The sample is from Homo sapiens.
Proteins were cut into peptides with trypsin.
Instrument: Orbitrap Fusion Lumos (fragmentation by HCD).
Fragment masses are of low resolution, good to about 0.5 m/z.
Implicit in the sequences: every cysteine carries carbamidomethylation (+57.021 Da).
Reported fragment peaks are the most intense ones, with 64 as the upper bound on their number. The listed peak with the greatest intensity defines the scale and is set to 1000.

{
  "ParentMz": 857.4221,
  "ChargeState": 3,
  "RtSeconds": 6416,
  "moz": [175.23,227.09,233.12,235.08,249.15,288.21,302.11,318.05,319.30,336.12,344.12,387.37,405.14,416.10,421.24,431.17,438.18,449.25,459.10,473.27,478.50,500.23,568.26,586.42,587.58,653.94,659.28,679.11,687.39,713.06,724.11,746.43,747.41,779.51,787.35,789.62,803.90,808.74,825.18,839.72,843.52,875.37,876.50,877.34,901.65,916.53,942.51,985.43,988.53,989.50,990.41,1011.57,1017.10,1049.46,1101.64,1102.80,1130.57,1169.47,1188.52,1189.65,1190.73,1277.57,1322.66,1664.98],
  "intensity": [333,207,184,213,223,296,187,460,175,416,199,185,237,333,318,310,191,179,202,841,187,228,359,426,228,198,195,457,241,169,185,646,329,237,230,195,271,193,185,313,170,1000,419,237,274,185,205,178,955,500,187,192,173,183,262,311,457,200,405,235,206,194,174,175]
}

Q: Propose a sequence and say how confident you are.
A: AYTISPSSVEDTMSLLECLGQIR (confidence 0.99)

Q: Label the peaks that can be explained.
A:
175.23: y1
288.21: y2
416.10: y3
473.27: y4
586.42: y5
746.43: y6
875.37: y7
438.18: y7++
988.53: y8
1101.64: y9
1188.52: y10
235.08: b2
336.12: b3
449.25: b4
1049.46: b19++
318.05: b3-H2O
431.17: b4-H2O
421.24: a4
747.41: y6 iso1
876.50: y7 iso1
989.50: y8 iso1
1189.65: y10 iso1